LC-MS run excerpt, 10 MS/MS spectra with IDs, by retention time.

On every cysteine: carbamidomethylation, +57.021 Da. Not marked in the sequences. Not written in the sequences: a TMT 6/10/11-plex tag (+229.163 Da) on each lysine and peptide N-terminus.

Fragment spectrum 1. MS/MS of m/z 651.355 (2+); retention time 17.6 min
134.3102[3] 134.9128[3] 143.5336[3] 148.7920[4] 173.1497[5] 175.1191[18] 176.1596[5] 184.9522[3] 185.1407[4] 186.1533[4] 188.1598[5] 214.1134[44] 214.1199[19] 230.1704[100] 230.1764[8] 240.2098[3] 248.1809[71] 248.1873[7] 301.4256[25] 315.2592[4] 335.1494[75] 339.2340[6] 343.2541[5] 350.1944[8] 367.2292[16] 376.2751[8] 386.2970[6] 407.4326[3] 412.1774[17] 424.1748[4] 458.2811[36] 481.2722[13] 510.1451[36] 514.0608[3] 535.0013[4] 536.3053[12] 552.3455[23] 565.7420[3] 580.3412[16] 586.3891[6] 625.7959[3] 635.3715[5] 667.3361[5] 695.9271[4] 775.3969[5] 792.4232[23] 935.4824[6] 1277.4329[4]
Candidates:
- HGNEVCK	0.90
Modified residues: only the fixed ones | Backbone bonds with an ion: 4 of 6 | Species: Mus musculus
Ions assigned:
tag ion 230.1704
a1 339.2340
b1 367.2292
y1 376.2751
y2 536.3053
y3 635.3715
b4 667.3361
y6 935.4824

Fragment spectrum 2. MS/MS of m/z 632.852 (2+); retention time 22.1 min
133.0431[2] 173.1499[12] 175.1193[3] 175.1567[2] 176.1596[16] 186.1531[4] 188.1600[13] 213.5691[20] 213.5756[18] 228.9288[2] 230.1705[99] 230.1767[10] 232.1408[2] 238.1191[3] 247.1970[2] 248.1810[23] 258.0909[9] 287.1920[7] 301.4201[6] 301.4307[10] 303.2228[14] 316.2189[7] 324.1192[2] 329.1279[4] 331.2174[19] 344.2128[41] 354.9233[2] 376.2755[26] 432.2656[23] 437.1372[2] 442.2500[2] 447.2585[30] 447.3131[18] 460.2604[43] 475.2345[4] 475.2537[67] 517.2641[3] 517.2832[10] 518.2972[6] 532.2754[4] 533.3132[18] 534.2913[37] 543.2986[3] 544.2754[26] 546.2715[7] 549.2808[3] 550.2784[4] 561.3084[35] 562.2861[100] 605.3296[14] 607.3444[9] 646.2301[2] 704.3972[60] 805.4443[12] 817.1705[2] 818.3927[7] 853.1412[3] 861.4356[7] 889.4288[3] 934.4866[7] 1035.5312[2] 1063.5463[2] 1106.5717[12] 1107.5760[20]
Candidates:
- TETPCAK	0.99
Modified residues: only the fixed ones | Backbone bonds with an ion: 6 of 6
Ions assigned:
immonium C(cam) 133.0431
tag ion 230.1705
a1 303.2228
int(PCA) 329.1279
b1 331.2174
y1 376.2755
a2 432.2656
b2-18 442.2500
y2 447.3131
b2 460.2604
a3 533.3132
b3-18 543.2986
b3 561.3084
y3 607.3444
y4 704.3972
y5 805.4443
b5 818.3927
a6 861.4356
b6 889.4288
y6 934.4866

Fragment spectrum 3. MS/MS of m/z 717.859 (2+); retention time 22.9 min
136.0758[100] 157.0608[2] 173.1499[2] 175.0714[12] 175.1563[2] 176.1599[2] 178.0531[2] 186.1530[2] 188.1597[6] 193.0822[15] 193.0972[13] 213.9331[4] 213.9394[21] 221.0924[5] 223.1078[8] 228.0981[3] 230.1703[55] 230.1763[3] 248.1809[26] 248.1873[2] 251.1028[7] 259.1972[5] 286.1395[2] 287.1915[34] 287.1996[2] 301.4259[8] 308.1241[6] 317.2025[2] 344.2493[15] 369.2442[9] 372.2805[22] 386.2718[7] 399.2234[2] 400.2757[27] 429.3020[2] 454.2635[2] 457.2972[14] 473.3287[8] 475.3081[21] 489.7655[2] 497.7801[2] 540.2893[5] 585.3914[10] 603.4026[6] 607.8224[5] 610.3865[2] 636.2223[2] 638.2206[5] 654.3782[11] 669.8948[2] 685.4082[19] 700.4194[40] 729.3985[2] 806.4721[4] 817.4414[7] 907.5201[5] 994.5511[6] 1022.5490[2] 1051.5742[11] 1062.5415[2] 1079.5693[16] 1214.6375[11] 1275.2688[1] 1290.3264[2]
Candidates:
- RPSTYTSGYSS	0.90
Modified residues: only the fixed ones | Backbone bonds with an ion: 4 of 10 | Species: Mus musculus
Ions assigned:
immonium Y 136.0758
y2-18 175.0714
y2 193.0822
tag ion 230.1703
int(PST) 286.1395
int(SGY) 308.1241
b1 386.2718
b8^2 540.2893
b4-17 654.3782
b5-17 817.4414
a7 994.5511
b7 1022.5490
a8 1051.5742
b8-17 1062.5415
b8 1079.5693

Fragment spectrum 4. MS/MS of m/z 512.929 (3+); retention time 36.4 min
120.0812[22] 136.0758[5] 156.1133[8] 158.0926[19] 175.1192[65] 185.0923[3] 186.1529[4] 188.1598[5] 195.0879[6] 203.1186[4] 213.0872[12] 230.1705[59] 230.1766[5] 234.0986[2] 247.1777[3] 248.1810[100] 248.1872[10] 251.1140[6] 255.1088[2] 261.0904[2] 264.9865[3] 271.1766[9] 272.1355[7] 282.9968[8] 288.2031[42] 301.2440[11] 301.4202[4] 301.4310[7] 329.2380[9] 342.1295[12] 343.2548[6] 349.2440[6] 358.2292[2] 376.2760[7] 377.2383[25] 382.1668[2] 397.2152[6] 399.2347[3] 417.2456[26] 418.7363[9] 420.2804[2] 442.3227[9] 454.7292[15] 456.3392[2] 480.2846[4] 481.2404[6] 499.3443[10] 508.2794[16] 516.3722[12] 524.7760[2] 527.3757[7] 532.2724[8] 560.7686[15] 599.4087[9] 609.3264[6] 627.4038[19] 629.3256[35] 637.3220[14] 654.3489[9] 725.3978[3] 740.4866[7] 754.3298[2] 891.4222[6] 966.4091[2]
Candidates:
- FMERDPDELR	0.99
Modified residues: only the fixed ones | Backbone bonds with an ion: 9 of 9
Ions assigned:
immonium F 120.0812
y1-17 158.0926
y1 175.1192
int(DP-28) 185.0923
int(DP) 213.0872
tag ion 230.1705
int(ME) 261.0904
y2-17 271.1766
int(RD) 272.1355
y2 288.2031
int(PDE) 342.1295
a1 349.2440
b1 377.2383
b4^2 397.2152
y3-18 399.2347
y3 417.2456
b5^2 454.7292
a2 480.2846
b2 508.2794
y4 532.2724
b7^2 560.7686
a3 609.3264
y5 629.3256
b3 637.3220
b5-17 891.4222

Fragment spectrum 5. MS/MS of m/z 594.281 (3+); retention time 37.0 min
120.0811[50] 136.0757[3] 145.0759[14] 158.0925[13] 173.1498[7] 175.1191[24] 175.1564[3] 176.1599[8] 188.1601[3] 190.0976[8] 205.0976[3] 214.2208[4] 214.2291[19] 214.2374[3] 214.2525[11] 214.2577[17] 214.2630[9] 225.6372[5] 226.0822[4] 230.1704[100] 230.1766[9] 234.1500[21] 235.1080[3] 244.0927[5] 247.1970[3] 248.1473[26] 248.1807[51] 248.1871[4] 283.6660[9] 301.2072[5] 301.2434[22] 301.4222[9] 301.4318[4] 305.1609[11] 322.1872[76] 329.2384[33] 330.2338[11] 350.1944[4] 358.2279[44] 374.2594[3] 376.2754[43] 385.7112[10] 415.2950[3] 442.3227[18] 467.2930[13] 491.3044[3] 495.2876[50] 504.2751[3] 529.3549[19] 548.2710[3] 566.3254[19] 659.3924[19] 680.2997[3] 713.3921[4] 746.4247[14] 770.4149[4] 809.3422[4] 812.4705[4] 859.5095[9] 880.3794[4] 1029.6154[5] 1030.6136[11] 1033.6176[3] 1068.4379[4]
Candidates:
- QHAFGMAENEDFR	0.99
Modified residues: only the fixed ones | Backbone bonds with an ion: 10 of 12 | Species: Mus musculus
Ions assigned:
immonium F 120.0811
y1-17 158.0925
y1 175.1191
int(FG) 205.0976
int(EN-18) 226.0822
tag ion 230.1704
int(EN) 244.0927
b2^2 248.1473
b3^2 283.6660
y2-17 305.1609
y2 322.1872
a1 330.2338
b1 358.2279
b5^2 385.7112
a2 467.2930
b2 495.2876
b3 566.3254
y5 680.2997
b4 713.3921
b5 770.4149
y6 809.3422
y7 880.3794
y9 1068.4379

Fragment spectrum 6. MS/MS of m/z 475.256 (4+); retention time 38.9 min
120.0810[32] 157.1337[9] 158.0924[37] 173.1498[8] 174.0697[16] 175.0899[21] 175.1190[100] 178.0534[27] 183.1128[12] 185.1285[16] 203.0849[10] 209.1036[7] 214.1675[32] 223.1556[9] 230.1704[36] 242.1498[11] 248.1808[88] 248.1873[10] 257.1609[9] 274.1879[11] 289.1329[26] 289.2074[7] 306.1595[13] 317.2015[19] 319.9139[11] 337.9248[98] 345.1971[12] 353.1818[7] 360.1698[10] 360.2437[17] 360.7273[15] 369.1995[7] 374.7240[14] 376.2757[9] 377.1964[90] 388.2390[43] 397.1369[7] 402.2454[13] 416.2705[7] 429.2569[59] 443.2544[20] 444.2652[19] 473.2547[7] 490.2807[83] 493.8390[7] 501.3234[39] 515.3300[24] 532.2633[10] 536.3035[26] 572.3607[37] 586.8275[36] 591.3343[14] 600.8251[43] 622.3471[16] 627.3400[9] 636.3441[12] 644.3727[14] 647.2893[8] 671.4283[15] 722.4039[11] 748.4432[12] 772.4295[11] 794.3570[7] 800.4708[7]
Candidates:
- SALAVERDEAHLAMR	0.90
Modified residues: only the fixed ones | Backbone bonds with an ion: 13 of 14 | Species: Mus musculus
Ions assigned:
int(AL-28) 157.1337
y1-17 158.0924
int(AM-28) 175.0899
y1 175.1190
int(AL) 185.1285
int(AM) 203.0849
int(AH) 209.1036
tag ion 230.1704
y2-17 289.1329
a1 289.2074
y2 306.1595
b1 317.2015
y3-17 360.1698
a2 360.2437
y3 377.1964
b2 388.2390
y4-17 473.2547
y4 490.2807
b3 501.3234
b8^2 536.3035
b4 572.3607
b9^2 600.8251
y5 627.3400
b10^2 636.3441
b5 671.4283
b6 800.4708

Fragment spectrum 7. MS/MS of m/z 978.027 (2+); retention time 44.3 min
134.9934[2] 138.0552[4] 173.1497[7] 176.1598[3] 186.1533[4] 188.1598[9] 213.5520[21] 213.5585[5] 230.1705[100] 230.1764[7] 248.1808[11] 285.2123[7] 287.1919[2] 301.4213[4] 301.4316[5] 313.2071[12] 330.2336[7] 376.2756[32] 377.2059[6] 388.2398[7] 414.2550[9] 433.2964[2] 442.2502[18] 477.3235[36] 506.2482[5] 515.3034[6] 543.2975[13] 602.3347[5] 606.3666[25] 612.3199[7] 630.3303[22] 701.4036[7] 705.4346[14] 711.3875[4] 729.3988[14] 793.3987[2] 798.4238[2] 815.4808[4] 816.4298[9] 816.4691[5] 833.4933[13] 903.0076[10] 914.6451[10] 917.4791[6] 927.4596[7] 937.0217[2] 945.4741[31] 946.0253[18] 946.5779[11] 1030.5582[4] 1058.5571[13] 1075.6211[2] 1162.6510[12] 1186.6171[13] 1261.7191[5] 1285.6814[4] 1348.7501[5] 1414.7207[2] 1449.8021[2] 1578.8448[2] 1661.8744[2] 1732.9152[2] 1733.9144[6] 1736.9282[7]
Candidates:
- M[+15.9949]ETSVSEIQVETK	0.99
Modified residues: oxidation on M1 | Backbone bonds with an ion: 12 of 12 | Species: Mus musculus
Ions assigned:
tag ion 230.1705
y1 376.2756
b1 377.2059
b2-64 442.2502
y2 477.3235
b2 506.2482
b3-64 543.2975
y3 606.3666
b4-64 630.3303
y4 705.4346
b5-64 729.3988
b5 793.3987
y5-18 815.4808
b6-64 816.4298
y5-17 816.4691
y5 833.4933
b7-64 945.4741
parent-64^2 946.0253
y6 946.5779
b8-64 1058.5571
y7 1075.6211
y8 1162.6510
b9-64 1186.6171
y9 1261.7191
b10-64 1285.6814
y10 1348.7501
b11-64 1414.7207
y11 1449.8021
y12 1578.8448

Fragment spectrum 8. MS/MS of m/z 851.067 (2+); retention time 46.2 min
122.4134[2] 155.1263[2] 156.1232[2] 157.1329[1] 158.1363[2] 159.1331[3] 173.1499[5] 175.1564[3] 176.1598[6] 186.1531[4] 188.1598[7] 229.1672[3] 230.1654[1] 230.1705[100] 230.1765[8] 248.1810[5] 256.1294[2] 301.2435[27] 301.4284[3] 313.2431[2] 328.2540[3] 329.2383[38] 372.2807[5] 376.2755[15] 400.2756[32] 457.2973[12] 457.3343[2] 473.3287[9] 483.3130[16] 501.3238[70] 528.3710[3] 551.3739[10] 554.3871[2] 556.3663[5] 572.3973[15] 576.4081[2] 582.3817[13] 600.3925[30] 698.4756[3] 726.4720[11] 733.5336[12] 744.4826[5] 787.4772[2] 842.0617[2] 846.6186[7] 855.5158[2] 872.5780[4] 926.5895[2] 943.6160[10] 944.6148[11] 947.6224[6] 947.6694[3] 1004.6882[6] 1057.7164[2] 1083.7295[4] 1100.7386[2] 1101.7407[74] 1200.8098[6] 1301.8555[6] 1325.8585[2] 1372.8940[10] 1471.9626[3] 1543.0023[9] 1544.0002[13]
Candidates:
- VATVPGTLKK	0.99
Modified residues: only the fixed ones | Backbone bonds with an ion: 9 of 9 | Species: Mus musculus
Ions assigned:
tag ion 230.1705
int(PGT) 256.1294
a1 301.2435
b1 329.2383
a2 372.2807
y1 376.2755
b2 400.2756
a3 473.3287
b3-18 483.3130
b3 501.3238
y6^2 551.3739
a4 572.3973
b4-18 582.3817
b4 600.3925
int(PGTLK) 726.4720
y2 733.5336
parent-18^2 842.0617
y3 846.6186
b7 855.5158
y4 947.6694
y5 1004.6882
y6-18 1083.7295
y6 1101.7407
y7 1200.8098
y8 1301.8555
b9 1325.8585
y9 1372.8940

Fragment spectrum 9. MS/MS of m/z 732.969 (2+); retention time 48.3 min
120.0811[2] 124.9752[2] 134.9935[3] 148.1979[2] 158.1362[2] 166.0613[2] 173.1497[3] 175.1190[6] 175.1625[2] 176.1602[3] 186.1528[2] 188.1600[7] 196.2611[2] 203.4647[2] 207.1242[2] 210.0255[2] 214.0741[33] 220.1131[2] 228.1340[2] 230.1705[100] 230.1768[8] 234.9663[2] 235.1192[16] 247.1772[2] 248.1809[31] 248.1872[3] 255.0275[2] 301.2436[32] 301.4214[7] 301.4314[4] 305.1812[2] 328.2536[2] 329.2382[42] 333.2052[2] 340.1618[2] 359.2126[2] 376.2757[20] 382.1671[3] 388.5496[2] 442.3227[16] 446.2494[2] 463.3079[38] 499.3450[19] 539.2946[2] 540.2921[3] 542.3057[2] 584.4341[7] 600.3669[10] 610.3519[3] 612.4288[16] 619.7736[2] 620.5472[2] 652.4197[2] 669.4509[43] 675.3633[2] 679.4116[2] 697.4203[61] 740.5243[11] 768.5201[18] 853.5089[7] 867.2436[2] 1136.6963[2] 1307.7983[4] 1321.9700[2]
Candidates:
- VIGLGVPHSK	0.99
Modified residues: only the fixed ones | Backbone bonds with an ion: 9 of 9 | Species: Mus musculus
Ions assigned:
int(PH-28) 207.1242
int(GLG) 228.1340
tag ion 230.1705
int(PH) 235.1192
a1 301.2436
b1 329.2382
y1 376.2757
b2 442.3227
y2 463.3079
b3 499.3450
a4 584.4341
y3 600.3669
b4 612.4288
b5 669.4509
y4-18 679.4116
y4 697.4203
a6 740.5243
b6 768.5201
y6 853.5089
y9 1136.6963

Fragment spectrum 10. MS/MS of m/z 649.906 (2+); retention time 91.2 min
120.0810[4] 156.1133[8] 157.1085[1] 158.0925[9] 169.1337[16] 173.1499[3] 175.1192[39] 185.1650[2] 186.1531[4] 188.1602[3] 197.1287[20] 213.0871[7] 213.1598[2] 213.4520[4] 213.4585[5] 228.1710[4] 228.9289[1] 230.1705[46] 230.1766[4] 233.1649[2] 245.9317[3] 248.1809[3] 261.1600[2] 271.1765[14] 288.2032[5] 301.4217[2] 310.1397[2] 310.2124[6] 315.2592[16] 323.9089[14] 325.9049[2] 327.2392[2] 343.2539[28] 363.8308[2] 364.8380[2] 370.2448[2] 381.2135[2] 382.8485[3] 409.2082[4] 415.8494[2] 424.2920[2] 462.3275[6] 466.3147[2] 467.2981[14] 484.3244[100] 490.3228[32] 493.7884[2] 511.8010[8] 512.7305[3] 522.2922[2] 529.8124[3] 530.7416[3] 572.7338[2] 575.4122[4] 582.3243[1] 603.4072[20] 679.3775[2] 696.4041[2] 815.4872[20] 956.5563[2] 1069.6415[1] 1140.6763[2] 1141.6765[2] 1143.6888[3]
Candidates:
- LFLPDPVLR	0.99
Modified residues: only the fixed ones | Backbone bonds with an ion: 6 of 8 | Species: Mus musculus
Ions assigned:
immonium F 120.0810
y1-18 157.1085
y1-17 158.0925
int(PV-28) 169.1337
y1 175.1192
int(VL-28) 185.1650
int(PV) 197.1287
int(PD) 213.0871
int(VL) 213.1598
tag ion 230.1705
int(FL-28) 233.1649
int(FL) 261.1600
y2-17 271.1765
y2 288.2032
int(PDP) 310.1397
int(PVL) 310.2124
a1 315.2592
b1 343.2539
y3-17 370.2448
int(PDPV) 409.2082
a2 462.3275
y4-18 466.3147
y4-17 467.2981
y4 484.3244
b2 490.3228
int(PDPVL) 522.2922
a3 575.4122
y5-17 582.3243
b3 603.4072
y6-17 679.3775
y6 696.4041
b5 815.4872
y8 956.5563

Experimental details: Organism(s): Mus musculus. Sample conditions: run type: fraction series; material: hippocampus; time: 12 months of age; extract: RIPA-insoluble fraction (8 M urea, 2% SDS); tmt mix: wild type and N40K transgenic; fraction: 34. Digestion protease: trypsin. Instrument: Q Exactive HF (fragmentation by HCD).